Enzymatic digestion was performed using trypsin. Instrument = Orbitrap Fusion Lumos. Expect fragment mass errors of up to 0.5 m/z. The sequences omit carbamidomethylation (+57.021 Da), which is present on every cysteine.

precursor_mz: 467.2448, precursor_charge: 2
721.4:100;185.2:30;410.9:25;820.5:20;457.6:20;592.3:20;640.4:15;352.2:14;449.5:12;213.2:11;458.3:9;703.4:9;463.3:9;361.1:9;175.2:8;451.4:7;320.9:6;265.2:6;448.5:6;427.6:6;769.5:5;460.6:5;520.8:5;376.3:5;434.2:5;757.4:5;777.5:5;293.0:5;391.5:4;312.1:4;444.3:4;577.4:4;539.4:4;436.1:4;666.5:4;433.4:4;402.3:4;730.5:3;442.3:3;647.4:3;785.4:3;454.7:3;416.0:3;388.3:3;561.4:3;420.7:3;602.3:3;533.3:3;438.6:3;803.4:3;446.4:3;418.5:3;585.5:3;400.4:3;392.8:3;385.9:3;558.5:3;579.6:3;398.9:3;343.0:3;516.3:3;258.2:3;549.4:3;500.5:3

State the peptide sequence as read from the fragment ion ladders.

Precursor record: m/z 467.2448 | charge 2+ | neutral mass 932.475 Da.

y series | from C-terminus | start H2O + H+ (19.018):
y1 175.2: +156.2 = R
y3 463.3: +288.1 = maybe C(+57.02) + K/Q; order not shown
y4 592.3: +129.0 = E
y5 721.4: +129.1 = E
y6 820.5: +99.1 = V
Remainder from the last y ion to MH+: 113.0 = L/I

Result: LVEE[gap 288.1]R, incomplete where a mass is shown. L = Leu or Ile.

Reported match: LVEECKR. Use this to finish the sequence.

Gap 288.1 -> C[+57.0215]K (288.126)
Calculated mass 932.475 Da; observed 932.475 Da.

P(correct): 95%
Peak labels: 175.2 (y1), 463.3 (y3), 592.3 (y4), 721.4 (y5), 361.1 (y5(2+)), 820.5 (y6), 410.9 (y6(2+)), 213.2 (b2), 703.4 (y5-H2O), 352.2 (y5-H2O(2+)), 803.4 (y6-NH3), 185.2 (a2), 458.3 (prec-H2O(2+))